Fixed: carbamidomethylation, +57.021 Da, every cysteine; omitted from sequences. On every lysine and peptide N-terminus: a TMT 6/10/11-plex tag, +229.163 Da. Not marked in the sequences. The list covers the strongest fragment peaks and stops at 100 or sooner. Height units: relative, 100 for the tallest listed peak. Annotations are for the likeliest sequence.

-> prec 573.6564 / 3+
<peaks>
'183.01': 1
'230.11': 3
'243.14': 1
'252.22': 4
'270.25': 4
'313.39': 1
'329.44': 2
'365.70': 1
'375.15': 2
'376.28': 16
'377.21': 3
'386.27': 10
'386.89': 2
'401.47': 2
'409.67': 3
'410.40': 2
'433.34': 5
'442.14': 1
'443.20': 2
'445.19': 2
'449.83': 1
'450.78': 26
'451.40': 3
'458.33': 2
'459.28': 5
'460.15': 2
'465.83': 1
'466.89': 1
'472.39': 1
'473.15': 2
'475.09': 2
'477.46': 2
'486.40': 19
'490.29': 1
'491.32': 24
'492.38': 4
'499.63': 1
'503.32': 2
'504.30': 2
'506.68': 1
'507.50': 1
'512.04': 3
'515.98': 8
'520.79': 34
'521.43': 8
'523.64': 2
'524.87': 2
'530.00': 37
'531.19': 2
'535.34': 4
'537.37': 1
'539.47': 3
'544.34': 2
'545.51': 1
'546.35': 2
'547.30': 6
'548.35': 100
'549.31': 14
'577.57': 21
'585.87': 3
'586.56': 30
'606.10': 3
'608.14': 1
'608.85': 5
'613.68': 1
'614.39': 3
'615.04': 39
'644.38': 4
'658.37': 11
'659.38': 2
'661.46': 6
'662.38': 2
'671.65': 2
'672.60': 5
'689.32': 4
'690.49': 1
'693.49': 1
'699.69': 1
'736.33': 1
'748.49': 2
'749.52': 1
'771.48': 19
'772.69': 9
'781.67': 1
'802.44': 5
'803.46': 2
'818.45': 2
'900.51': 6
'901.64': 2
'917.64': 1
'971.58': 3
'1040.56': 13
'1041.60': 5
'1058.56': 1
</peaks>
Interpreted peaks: 376.28 = y_1, 377.21 = y_1 isotope, 386.27 = b_5^2, 450.78 = b_6^2, 486.40 = b_7^2, 491.32 = y_2, 492.38 = y_2 isotope, 520.79 = b_8-H2O^2, 530.00 = b_8^2, 548.35 = y_3, 549.31 = y_3 isotope, 577.57 = b_9-H2O^2, 586.56 = b_9^2, 615.04 = b_10^2, 644.38 = y_4-NH3, 658.37 = b_4, 659.38 = b_4 isotope, 661.46 = y_4, 662.38 = y_4 isotope, 748.49 = y_5, 749.52 = y_5 isotope, 771.48 = b_5, 802.44 = y_6-NH3, 803.46 = y_6-NH3 isotope, 900.51 = b_6, 901.64 = b_6 isotope, 971.58 = b_7, 1040.56 = b_8-H2O, 1041.60 = b_8-H2O isotope
First choice: EVEALEASLGDK
ID confidence: 0.99
Mods: only the fixed ones
Chemical formula: C69[13C]8H129N15[15N]2O26
Calculated mass: 1717.9504 Da
Error: -1.7 ppm
Measured neutral mass: 1717.947 Da

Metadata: The sample is from Pelagomonas calceolata. Peptides were produced with trypsin as the protease. How were the spectra acquired? On LTQ Orbitrap Velos, using CID. Fragment tolerance: 0.5 m/z.